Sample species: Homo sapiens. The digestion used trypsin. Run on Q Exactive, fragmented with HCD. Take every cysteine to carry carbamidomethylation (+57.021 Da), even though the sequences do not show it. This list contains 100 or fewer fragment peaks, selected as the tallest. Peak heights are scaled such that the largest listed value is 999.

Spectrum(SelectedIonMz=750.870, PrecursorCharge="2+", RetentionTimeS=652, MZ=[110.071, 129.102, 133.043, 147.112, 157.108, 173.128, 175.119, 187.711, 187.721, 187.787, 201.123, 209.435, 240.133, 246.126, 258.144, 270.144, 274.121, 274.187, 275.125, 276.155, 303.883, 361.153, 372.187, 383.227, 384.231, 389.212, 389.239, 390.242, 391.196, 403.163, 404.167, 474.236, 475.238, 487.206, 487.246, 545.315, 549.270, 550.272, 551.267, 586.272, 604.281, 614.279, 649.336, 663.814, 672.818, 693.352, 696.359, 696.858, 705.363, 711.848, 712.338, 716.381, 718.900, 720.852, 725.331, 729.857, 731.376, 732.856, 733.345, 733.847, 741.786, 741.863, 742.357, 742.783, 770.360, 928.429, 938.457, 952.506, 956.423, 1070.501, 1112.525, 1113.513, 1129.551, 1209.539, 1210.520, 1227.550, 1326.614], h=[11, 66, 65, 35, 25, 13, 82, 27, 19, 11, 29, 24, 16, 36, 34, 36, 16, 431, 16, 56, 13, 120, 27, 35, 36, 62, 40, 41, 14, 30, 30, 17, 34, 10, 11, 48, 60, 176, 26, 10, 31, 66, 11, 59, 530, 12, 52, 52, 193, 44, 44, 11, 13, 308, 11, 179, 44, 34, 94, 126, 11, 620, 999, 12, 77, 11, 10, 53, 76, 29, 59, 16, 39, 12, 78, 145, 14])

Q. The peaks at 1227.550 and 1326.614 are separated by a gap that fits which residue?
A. The residue matching the gap of 99.064 is valine (V), residue mass 99.068.

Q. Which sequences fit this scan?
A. RLGCGPEGERDVR
Estimated confidence: 0.99

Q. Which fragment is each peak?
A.
742.357,parent-NH3²⁺
741.863,parent-H2O²⁺
672.818,y12²⁺
274.187,y2
1227.550,b11
175.119,y1
1210.520,b11-NH3
770.360,b7
956.423,b9
614.279,b11²⁺
133.043,immonium C(cam)
389.212,y3
1112.525,b10
663.814,b12²⁺
545.315,y4
731.376,y6
372.187,y3-NH3
157.108,y1-H2O
1326.614,b12
1209.539,b11-H2O
487.246,b4
928.429,a9

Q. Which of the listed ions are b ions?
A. b4, b7, b9, b10, b11 and b12.

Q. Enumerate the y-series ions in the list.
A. y1, y2, y3, y4, y6 and y12.